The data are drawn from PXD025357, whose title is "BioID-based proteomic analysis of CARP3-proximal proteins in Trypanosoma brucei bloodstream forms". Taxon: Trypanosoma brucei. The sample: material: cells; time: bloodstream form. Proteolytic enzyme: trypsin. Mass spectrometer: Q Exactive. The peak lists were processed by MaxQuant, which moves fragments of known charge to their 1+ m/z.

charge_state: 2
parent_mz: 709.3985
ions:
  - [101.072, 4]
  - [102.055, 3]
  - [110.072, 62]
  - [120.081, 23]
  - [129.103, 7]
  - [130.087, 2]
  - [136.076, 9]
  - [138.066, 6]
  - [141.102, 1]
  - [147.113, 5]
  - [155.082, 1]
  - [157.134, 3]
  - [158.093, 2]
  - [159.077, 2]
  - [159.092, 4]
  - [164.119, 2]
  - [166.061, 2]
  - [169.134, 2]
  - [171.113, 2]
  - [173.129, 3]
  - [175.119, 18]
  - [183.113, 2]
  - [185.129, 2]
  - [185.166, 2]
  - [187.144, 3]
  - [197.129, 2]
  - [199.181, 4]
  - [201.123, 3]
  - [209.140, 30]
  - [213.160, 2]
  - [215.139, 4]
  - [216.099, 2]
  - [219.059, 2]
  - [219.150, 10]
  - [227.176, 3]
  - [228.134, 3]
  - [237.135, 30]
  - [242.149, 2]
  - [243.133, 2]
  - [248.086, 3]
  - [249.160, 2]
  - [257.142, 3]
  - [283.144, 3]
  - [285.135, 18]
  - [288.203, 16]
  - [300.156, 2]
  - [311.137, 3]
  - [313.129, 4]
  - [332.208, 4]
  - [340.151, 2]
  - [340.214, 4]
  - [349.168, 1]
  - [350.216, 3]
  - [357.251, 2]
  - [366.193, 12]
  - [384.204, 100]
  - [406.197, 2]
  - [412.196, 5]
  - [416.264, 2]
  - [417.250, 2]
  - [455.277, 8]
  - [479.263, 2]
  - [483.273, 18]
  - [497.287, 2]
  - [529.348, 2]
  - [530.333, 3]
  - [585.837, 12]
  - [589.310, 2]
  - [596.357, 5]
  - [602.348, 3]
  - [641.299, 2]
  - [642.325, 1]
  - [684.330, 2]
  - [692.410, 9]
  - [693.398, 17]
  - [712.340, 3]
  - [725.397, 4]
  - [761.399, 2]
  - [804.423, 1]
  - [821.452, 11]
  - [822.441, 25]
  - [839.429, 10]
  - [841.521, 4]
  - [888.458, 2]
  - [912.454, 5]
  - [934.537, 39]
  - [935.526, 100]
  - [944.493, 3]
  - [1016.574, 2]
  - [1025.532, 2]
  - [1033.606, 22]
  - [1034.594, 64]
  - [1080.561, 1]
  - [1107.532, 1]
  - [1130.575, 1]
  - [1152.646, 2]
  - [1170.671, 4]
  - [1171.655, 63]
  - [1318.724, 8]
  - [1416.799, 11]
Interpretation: VFHVLEYLQ[+0.9840]LR (probable)
Modifications: deamidation on Q9; Formula: C68H104N16O17; Error: +4.2 ppm; Bonds covered: 10 of 10; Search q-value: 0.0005; Protein match: Sodium stibogluconate resistance protein (Tb07.27E10.660, Q57ZF5); Location: 119-129; Protein's organism: Trypanosoma brucei; Observed mass: 1416.782 Da; Order not fixed by the main ion series: none
Peak assignments: b3 = 384.204; y7 = 935.526; y8 = 1034.594; y9 = 1171.655; immonium H = 110.072; int HV-CO = 209.140; int HV = 237.135; y6 = 822.441; immonium F = 120.081; b4 = 483.273; y1 = 175.119; int FH = 285.135; y5 = 693.398; y2 = 288.203; b3-H2O = 366.193; a2 = 219.150; immonium Y = 136.076; y10 = 1318.724; a4 = 455.277; b5 = 596.357; b6 = 725.397; int LE-CO = 215.139; y4 = 530.333; int FH-CO = 257.142; immonium E = 102.055; int LE = 243.133; y3 = 417.250; int LEY = 406.197; int VL = 213.160; int FHVL = 497.287; int VL-CO = 185.166; b7 = 888.458; int HVLE = 479.263; y1-NH3 = 158.093; y8-H2O = 1016.574; y6-H2O = 804.423